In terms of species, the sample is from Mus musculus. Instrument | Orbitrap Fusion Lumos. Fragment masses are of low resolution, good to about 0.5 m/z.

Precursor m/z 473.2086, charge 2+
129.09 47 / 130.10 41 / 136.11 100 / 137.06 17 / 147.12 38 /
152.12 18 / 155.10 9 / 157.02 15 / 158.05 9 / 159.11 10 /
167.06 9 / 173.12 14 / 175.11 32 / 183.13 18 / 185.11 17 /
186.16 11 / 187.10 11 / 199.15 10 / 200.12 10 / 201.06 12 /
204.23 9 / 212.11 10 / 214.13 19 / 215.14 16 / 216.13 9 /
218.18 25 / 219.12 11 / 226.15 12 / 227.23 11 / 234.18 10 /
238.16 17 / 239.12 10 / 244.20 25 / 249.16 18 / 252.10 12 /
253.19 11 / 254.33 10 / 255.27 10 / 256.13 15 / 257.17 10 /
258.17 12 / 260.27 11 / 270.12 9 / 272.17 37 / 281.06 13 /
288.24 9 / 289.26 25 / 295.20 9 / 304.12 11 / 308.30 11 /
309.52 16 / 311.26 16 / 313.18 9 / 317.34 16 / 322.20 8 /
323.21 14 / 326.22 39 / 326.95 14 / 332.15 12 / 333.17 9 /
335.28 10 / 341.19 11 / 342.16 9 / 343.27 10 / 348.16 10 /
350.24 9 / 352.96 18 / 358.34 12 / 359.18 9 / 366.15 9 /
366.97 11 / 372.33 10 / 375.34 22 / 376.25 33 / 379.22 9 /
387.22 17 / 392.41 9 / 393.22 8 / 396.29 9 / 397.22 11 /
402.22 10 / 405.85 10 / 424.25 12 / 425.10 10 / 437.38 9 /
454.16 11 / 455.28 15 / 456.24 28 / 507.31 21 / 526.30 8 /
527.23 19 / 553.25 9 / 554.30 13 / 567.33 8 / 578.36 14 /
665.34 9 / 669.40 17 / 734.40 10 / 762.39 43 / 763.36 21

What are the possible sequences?
* LS[+79.9663]SAMSAAK - 0.95

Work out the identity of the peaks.
y1-18 at 129.09; y1 at 147.12; b2-98 at 183.13; y2 at 218.18; b3-98 at 270.12; y3-17 at 272.17; b2 at 281.06; y3 at 289.26; b4-98 at 341.19; y4 at 376.25; y5 at 507.31; y6 at 578.36; y7 at 665.34; y8-98 at 734.40

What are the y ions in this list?
y1, y2, y3, y4, y5, y6 and y7.